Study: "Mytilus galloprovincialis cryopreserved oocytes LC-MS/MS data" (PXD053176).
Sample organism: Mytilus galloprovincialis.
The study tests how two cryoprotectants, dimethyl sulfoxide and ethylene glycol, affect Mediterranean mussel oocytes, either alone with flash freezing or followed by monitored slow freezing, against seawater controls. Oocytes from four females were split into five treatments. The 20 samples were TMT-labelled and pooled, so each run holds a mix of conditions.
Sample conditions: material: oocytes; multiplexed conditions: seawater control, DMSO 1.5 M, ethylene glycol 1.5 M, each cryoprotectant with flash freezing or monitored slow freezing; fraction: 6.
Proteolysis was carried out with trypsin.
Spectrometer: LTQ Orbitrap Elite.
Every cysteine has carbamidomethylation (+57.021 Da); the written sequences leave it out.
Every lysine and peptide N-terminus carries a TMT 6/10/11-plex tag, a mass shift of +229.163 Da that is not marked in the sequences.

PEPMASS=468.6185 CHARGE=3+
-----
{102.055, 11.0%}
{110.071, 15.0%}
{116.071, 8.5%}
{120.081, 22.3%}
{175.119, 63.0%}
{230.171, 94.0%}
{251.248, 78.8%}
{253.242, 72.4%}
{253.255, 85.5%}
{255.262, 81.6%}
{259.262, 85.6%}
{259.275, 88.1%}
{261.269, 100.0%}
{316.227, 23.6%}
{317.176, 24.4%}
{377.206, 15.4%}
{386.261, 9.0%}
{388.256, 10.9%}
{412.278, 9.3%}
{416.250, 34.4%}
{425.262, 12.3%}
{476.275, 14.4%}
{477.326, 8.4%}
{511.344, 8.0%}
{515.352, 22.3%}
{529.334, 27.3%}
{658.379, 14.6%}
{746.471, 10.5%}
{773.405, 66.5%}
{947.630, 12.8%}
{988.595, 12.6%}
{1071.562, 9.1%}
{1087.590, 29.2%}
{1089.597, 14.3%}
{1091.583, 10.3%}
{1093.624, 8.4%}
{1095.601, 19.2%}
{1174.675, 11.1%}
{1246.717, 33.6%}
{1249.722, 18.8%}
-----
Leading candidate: WLEDVKR
ID confidence: confident
Molecular formula: C59[13C]8H108N14[15N]2O16
Error: -0.1 ppm
Bond coverage: 5 of 6
Residues whose order the peaks leave open: V5-K6
Interpreted peaks: 230.171 (tag ion); 773.405 (b4); 175.119 (y1); 416.250 (b1); 529.334 (b2); 316.227 (y3^2); 515.352 (y2-17); 658.379 (b3); 988.595 (y6); 102.055 (E immonium); 388.256 (a1); 746.471 (y4)